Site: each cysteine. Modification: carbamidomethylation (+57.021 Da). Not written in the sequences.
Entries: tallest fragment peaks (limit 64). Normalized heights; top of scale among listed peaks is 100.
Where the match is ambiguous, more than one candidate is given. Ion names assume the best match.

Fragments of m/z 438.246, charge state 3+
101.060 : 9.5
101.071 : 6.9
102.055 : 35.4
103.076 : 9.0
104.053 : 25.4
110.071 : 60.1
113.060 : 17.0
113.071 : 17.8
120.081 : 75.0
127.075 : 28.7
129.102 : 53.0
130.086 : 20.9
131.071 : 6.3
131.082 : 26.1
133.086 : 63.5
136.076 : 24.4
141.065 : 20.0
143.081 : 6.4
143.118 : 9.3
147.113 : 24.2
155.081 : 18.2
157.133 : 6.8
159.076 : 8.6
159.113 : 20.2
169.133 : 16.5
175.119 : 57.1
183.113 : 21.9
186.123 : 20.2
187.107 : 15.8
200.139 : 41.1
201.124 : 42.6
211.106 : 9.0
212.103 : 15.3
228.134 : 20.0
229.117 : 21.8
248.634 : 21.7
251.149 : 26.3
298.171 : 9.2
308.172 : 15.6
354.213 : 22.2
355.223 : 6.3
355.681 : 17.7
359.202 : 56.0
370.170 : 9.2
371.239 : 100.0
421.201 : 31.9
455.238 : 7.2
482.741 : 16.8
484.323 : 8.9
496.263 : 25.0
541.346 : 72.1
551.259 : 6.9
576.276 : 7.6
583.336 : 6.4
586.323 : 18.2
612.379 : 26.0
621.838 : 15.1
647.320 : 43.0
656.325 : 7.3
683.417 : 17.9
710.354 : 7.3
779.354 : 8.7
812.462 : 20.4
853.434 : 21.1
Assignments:
* 102.055 = Imm-E
* 131.082 = a2
* 141.065 = b2-H2O
* 159.076 = b2
* 175.119 = y1
* 186.123 = y3^2
* 212.103 = b3-H2O
* 354.213 = y3-NH3
* 370.170 = b5-H2O
* 371.239 = y3
* 484.323 = y4
* 541.346 = y5
* 612.379 = y6
* 683.417 = y7
* 812.462 = y8
Ranking:
1) GTASAIEAAGIPVR (prob. 99%)
Intensity explained: 30% | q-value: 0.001 | Measured neutral mass: 1311.716 Da | Order taken from the database: G1-T2, A3-I6, P12-V13

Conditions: Protein digestion was performed with trypsin. Mass spectrometer: Q Exactive HF. Fragmentation method: HCD.